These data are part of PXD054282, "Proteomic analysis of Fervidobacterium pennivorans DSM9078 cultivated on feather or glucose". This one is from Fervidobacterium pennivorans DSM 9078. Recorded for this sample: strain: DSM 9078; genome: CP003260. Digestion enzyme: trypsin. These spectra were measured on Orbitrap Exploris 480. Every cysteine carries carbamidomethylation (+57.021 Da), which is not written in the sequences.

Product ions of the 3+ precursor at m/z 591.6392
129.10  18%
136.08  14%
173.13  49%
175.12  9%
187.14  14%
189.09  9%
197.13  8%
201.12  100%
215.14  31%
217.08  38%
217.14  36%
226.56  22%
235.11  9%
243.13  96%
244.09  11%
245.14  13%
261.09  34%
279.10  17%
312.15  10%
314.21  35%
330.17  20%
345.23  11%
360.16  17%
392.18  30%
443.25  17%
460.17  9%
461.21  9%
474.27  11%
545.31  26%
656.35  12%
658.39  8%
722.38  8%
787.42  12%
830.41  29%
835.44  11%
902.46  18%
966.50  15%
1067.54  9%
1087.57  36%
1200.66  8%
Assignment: ISEDQIGKDEIAELGR - 0.50; ISEDQLGKDEIAELGR - 0.50
Leucine and isoleucine cannot be told apart here.
Assignments for the first candidate: 173.13 [a2]; 175.12 [y1]; 189.09 [internal-SE-CO]; 201.12 [b2]; 215.14 [internal-EI-CO]; 217.08 [internal-SE]; 243.13 [internal-EI]; 244.09 [internal-DQ]; 312.15 [b3-H2O]; 330.17 [b3]; 345.23 [y3]; 460.17 [internal-SEDQ]; 474.27 [y4]; 545.31 [y5]; 656.35 [y12-NH3 2+]; 658.39 [y6]; 722.38 [y13 2+]; 787.42 [y7]; 830.41 [y15 2+]; 902.46 [y8]; 1087.57 [y10]; 1200.66 [y11]